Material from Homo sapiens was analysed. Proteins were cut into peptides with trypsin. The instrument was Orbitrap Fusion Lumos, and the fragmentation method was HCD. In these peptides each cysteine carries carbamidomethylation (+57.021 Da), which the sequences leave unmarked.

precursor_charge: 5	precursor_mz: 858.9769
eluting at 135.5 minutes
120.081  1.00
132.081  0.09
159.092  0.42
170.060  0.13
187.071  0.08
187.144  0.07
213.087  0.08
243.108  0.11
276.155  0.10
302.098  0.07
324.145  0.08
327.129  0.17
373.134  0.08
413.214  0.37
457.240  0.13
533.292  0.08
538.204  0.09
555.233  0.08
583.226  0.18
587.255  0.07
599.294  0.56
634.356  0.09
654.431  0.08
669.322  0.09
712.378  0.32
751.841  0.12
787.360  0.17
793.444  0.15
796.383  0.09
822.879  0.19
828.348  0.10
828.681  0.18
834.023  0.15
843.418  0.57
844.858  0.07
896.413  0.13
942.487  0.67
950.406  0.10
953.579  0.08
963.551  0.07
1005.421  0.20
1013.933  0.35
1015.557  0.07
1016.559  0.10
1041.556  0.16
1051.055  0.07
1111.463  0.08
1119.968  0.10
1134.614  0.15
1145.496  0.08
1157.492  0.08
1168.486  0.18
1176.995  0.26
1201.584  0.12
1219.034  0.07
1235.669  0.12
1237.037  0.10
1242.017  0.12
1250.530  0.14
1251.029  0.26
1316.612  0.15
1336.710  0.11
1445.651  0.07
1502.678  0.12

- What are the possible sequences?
  WSDGHPM(+15.99)QFENWRPNQPDNFFAAGEDCVVMIWHEK (98%)

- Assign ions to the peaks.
  276.155 (y2) | 413.214 (y3) | 599.294 (y4) | 712.378 (y5) | 843.418 (y6) | 942.487 (y7) | 1041.556 (y8) | 1201.584 (y9) | 1316.612 (y10) | 1445.651 (y11) | 1502.678 (y12) | 751.841 (y12^2) | 787.360 (y13^2) | 822.879 (y14^2) | 896.413 (y15^2) | 583.226 (b5) | 1013.933 (b16^2) | 1119.968 (b18^2) | 1176.995 (b19^2) | 1250.530 (b20^2) | 834.023 (b20^3) | 1005.421 (b16-17^2) | 1111.463 (b18-17^2) | 1168.486 (b19-17^2) | 1242.017 (b20-17^2) | 555.233 (a5) | 187.071 (internal-GE) | 213.087 (internal-PD) | 243.108 (internal-NQ) | 302.098 (internal-GED) | 324.145 (internal-WH) | 327.129 (internal-PDN) | 373.134 (internal-AGED) | 120.081 (imm(F)) | 159.092 (imm(W)) | 1251.029 (b20^2+i)

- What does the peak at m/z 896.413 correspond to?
  m/z 896.413 = y15^2; the last 15 residues (FAAGEDCVVMIWHEK), charge 2+.

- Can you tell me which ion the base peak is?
  The identity of the m/z 120.081 peak is imm(F): the immonium ion of phenylalanine.

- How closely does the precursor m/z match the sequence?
  Computed m/z 858.9787, giving -2.1 ppm error.